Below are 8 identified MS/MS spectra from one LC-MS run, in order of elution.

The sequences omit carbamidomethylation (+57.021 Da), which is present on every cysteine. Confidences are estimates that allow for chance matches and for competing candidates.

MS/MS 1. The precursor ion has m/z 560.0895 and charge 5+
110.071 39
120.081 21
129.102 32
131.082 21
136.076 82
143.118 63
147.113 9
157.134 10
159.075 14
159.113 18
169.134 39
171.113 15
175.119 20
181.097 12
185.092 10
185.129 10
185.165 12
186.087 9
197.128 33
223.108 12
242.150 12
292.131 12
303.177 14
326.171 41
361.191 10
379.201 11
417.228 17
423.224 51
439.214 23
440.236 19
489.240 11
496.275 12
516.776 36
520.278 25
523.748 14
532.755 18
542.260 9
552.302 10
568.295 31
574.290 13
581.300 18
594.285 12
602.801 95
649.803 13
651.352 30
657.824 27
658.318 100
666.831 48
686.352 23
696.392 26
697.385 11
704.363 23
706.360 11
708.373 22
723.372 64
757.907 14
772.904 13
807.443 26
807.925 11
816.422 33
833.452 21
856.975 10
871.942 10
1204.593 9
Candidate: GLPVEPPPSYQSVIQGDAQHKQHQR, probability 99%
Precursor mass error: +0.3 ppm
Backbone bonds with an ion: 15 of 24
Measured neutral mass: 2795.411 Da
Fragment matches:
imm(H): 110.071
imm(Y): 136.076
a2: 143.118
internal PV-CO: 169.134
b2: 171.113
y1: 175.119
internal PS: 185.092
internal QG: 186.087
internal PV: 197.128
internal IQ: 242.150
internal YQ: 292.131
y2: 303.177
internal PVE: 326.171
internal PPPS: 379.201
y6²⁺: 417.228
internal PVEP: 423.224
y3: 440.236
b5: 496.275
y8²⁺: 516.776
internal PVEPP: 520.278
internal PPPSY: 542.260
y4: 568.295
y9²⁺: 574.290
y10-NH3²⁺: 594.285
y10²⁺: 602.801
y11-H2O²⁺: 657.824
y11-NH3²⁺: 658.318
y11²⁺: 666.831
y5: 696.392
y12²⁺: 723.372
y13²⁺: 772.904
y14²⁺: 816.422
y6: 833.452
y15-NH3²⁺: 871.942
y10: 1204.593

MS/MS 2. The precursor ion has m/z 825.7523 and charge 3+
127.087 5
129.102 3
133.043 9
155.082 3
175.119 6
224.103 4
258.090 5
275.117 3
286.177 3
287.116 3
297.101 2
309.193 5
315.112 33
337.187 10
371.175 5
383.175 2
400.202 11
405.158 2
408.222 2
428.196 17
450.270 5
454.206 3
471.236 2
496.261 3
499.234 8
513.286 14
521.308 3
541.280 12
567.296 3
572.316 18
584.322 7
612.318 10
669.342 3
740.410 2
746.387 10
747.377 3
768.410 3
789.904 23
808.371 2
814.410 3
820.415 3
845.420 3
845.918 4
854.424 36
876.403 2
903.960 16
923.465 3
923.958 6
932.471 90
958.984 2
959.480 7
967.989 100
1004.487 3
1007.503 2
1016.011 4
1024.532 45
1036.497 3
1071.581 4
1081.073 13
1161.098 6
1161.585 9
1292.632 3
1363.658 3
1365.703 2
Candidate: GPCLLAGVESPTHEIRADAAPSAR, probability 90%
Precursor mass error: +0.6 ppm
Backbone bonds with an ion: 11 of 23
Measured neutral mass: 2474.235 Da
Fragment matches:
a2: 127.087
imm(C(cam)): 133.043
b2: 155.082
y1: 175.119
internal PC: 258.090
a3: 287.116
b3-H2O: 297.101
b3: 315.112
internal PCL: 371.175
a4: 400.202
b4: 428.196
a5: 513.286
b5: 541.280
y6: 572.316
a6: 584.322
b6: 612.318
b7: 669.342
a8: 740.410
y14²⁺: 746.387
b8: 768.410
y15²⁺: 789.904
y16-H2O²⁺: 845.420
y16-NH3²⁺: 845.918
y16²⁺: 854.424
y17²⁺: 903.960
y18-H2O²⁺: 923.465
y18-NH3²⁺: 923.958
y18²⁺: 932.471
y19-H2O²⁺: 958.984
y19-NH3²⁺: 959.480
y19²⁺: 967.989
y20-NH3²⁺: 1016.011
y20²⁺: 1024.532
y21²⁺: 1081.073
y22²⁺: 1161.098

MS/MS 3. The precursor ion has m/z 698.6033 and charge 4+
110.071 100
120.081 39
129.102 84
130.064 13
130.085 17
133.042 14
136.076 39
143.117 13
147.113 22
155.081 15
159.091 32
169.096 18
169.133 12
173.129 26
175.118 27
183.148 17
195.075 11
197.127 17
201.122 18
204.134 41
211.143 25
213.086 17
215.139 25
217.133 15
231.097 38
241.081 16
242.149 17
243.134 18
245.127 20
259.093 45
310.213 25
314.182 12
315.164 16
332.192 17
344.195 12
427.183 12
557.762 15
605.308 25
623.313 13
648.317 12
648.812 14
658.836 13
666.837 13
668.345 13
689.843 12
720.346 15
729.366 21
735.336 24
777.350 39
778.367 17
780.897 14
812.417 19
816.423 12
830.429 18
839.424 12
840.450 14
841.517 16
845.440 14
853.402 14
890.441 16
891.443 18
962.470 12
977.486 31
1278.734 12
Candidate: EEVSIQRQINHPFVHSLGDSWQGK, probability 90%
Precursor mass error: +0.1 ppm
Backbone bonds with an ion: 10 of 23
Measured neutral mass: 2790.384 Da
Fragment matches:
imm(H): 110.071
imm(F): 120.081
y1-H2O: 129.102
y1-NH3: 130.085
y1: 147.113
imm(W): 159.091
internal SI-CO: 173.129
internal SI: 201.122
y2: 204.134
internal PF-CO: 217.133
a2: 231.097
b2-H2O: 241.081
internal IQ: 242.149
internal PF: 245.127
b2: 259.093
y3-H2O: 314.182
y3-NH3: 315.164
y3: 332.192
internal PFV: 344.195
b4-H2O: 427.183
y10²⁺: 557.762
y5: 605.308
b11-H2O²⁺: 658.836
y13-H2O²⁺: 720.346
y13²⁺: 729.366
y7: 777.350
b13-H2O²⁺: 780.897
b14-H2O²⁺: 830.429
b14²⁺: 839.424
y8: 890.441
y8 13C: 891.443
y9: 977.486

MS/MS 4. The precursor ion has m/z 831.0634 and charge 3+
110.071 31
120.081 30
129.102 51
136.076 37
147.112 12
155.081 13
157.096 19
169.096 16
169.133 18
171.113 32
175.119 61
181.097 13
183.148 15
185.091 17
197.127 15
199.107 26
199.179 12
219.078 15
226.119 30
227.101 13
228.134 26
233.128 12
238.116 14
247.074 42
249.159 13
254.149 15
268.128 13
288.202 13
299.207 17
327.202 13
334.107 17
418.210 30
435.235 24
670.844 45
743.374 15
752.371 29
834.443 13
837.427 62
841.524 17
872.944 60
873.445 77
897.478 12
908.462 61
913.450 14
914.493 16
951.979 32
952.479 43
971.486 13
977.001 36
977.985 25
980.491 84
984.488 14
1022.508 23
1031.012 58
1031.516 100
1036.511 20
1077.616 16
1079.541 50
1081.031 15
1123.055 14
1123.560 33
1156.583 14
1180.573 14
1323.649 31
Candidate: MDSPTGSAAGLYPSSRSMFIPYR, probability 99%
Precursor mass error: +0.5 ppm
Backbone bonds with an ion: 15 of 22
Measured neutral mass: 2490.168 Da
Fragment matches:
imm(F): 120.081
imm(Y): 136.076
internal SP-CO: 157.096
internal GL: 171.113
y1: 175.119
internal PT-H2O: 181.097
internal SP: 185.091
internal PT: 199.107
a2: 219.078
b2: 247.074
b3: 334.107
y3-NH3: 418.210
y3: 435.235
y11²⁺: 670.844
y12-H2O²⁺: 743.374
y12²⁺: 752.371
y14²⁺: 837.427
y15²⁺: 872.944
y15²⁺ 13C: 873.445
y16²⁺: 908.462
y7: 913.450
y17²⁺: 951.979
y17²⁺ 13C: 952.479
y18-H2O²⁺: 971.486
y18²⁺: 980.491
y19-NH3²⁺: 1022.508
y19²⁺: 1031.012
y19²⁺ 13C: 1031.516
y20²⁺: 1079.541
y21²⁺: 1123.055
y21²⁺ 13C: 1123.560
y9: 1156.583
y22²⁺: 1180.573
y11-NH3: 1323.649

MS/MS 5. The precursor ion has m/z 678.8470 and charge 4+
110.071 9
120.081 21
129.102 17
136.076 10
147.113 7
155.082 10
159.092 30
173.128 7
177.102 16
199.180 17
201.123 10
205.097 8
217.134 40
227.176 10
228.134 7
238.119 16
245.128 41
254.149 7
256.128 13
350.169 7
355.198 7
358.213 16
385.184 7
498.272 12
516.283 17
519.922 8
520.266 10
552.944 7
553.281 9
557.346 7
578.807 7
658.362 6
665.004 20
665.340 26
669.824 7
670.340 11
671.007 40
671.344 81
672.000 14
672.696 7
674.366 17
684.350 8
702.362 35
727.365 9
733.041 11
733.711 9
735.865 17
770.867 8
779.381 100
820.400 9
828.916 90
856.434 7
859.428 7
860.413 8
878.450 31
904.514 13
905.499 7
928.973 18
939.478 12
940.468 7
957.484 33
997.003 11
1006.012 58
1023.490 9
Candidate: PFLSAWPGTVVSEGQHVTLQCRSR, probability 90%
Precursor mass error: -0.5 ppm
Backbone bonds with an ion: 11 of 23
Measured neutral mass: 2711.359 Da
Fragment matches:
imm(H): 110.071
imm(F): 120.081
internal PG: 155.082
imm(W): 159.092
internal LS-CO: 173.128
internal LS: 201.123
a2: 217.134
internal PGT-H2O: 238.119
b2: 245.128
internal PGT: 256.128
internal PGTV: 355.198
b3: 358.213
b5-H2O: 498.272
b5: 516.283
y13³⁺: 519.922
y14³⁺: 552.944
y14³⁺ 13C: 553.281
y9²⁺: 578.807
y18³⁺: 671.007
y11²⁺: 671.344
a6: 674.366
b6-H2O: 684.350
b6: 702.362
y19³⁺: 733.041
y12²⁺: 735.865
y13-NH3²⁺: 770.867
y13²⁺: 779.381
y14-NH3²⁺: 820.400
y14²⁺: 828.916
b8: 856.434
y15²⁺: 878.450
y16²⁺: 928.973
b9-H2O: 939.478
b9: 957.484
y18-H2O²⁺: 997.003
y18²⁺: 1006.012

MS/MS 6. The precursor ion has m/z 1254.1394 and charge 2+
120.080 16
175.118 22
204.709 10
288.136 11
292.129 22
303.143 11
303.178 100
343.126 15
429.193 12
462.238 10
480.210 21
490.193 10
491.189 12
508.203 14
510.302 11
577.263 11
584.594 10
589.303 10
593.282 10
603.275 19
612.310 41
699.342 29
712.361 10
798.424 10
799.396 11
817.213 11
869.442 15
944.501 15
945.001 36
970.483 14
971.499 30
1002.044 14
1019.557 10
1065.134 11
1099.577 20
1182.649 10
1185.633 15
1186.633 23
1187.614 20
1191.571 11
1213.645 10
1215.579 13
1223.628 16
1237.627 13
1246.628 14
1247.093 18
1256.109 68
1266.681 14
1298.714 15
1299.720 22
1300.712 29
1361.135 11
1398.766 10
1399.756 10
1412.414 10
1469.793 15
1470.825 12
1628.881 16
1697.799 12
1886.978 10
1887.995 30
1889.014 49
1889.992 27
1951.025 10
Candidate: SESGFLPYSAAVLSKTAVSPPDQR, probability 90%
Precursor mass error: -2.4 ppm
Backbone bonds with an ion: 11 of 23
Measured neutral mass: 2506.264 Da
Fragment matches:
imm(F): 120.080
y1: 175.118
internal SGF: 292.129
y2: 303.178
b4-H2O: 343.126
a5: 480.210
b5-H2O: 490.193
b5: 508.203
b6-H2O: 603.275
y5: 612.310
y6: 699.342
y7: 798.424
y8: 869.442
y9: 970.483
y11: 1185.633
b12-H2O: 1191.571
y12: 1298.714
y12 13C: 1299.720
y18: 1886.978

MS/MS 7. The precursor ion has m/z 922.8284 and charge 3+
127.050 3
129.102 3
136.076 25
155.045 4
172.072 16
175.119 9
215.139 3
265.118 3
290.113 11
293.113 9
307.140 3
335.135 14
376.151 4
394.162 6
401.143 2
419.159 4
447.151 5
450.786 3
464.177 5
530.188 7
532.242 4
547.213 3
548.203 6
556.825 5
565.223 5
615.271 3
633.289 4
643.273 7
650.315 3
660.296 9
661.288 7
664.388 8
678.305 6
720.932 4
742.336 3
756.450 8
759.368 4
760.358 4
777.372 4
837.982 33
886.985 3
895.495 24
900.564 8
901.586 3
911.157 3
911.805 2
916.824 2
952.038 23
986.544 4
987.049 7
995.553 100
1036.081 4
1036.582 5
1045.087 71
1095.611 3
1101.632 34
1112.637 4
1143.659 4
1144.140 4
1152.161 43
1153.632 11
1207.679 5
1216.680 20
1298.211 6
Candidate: GNYETLVSLDYAISKPDILTRIER, probability 99%
Precursor mass error: +1.2 ppm
Backbone bonds with an ion: 15 of 23
Measured neutral mass: 2765.463 Da
Fragment matches:
imm(Y): 136.076
b2-NH3: 155.045
b2: 172.072
y1: 175.119
internal TL: 215.139
internal YE-CO: 265.118
internal YE: 293.113
a3: 307.140
b3: 335.135
internal YET-H2O: 376.151
internal YET: 394.162
b4-NH3: 447.151
y7²⁺: 450.786
b4: 464.177
b5-H2O: 547.213
b5-NH3: 548.203
y9²⁺: 556.825
b5: 565.223
a6: 650.315
b6-H2O: 660.296
b6-NH3: 661.288
y11²⁺: 664.388
b6: 678.305
y12²⁺: 720.932
y13²⁺: 756.450
b7-H2O: 759.368
b7-NH3: 760.358
b7: 777.372
y14²⁺: 837.982
y15-NH3²⁺: 886.985
y15²⁺: 895.495
y7: 900.564
p-H2O³⁺: 916.824
y16²⁺: 952.038
y17-H2O²⁺: 986.544
y17-NH3²⁺: 987.049
y17²⁺: 995.553
y18-H2O²⁺: 1036.081
y18-NH3²⁺: 1036.582
y18²⁺: 1045.087
y9-NH3: 1095.611
y19²⁺: 1101.632
y9: 1112.637
y20²⁺: 1152.161
y21-H2O²⁺: 1207.679
y21²⁺: 1216.680
y22²⁺: 1298.211

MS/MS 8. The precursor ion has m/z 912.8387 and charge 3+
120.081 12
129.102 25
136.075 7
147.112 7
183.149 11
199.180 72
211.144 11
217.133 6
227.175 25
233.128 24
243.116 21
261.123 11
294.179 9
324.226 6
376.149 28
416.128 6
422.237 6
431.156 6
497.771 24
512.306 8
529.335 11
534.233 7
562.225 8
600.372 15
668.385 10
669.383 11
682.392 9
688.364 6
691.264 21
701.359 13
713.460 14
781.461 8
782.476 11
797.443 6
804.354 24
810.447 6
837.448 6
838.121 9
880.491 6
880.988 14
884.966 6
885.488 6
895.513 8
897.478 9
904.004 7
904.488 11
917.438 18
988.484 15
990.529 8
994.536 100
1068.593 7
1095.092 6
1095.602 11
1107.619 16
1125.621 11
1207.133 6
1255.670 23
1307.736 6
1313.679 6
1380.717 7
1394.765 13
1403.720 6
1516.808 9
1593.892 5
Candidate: LIPYDWEILAKSSLLPSQFLQFK, probability 99%
Precursor mass error: +0.2 ppm
Backbone bonds with an ion: 16 of 22
Measured neutral mass: 2735.494 Da
Fragment matches:
imm(F): 120.081
y1-H2O: 129.102
imm(Y): 136.075
y1: 147.112
internal IP-CO: 183.149
a2: 199.180
internal IP: 211.144
b2: 227.175
internal PY-CO: 233.128
internal PY: 261.123
y2: 294.179
b3: 324.226
internal PYD: 376.149
y3: 422.237
internal DWE: 431.156
y8²⁺: 497.771
internal PYDW: 562.225
y5: 682.392
internal PSQFLQ: 701.359
y14²⁺: 797.443
internal PYDWEI: 804.354
y6: 810.447
y21³⁺: 837.448
y7: 897.478
b7: 917.438
y8: 994.536
y9: 1107.619
y19²⁺: 1125.621
y20²⁺: 1207.133
y21²⁺: 1255.670
y11: 1307.736
y12: 1394.765
b13: 1516.808
y14: 1593.892

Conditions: Sample conditions: run type: standard. Fragmentation technique: HCD. The sample consists of synthetic peptides.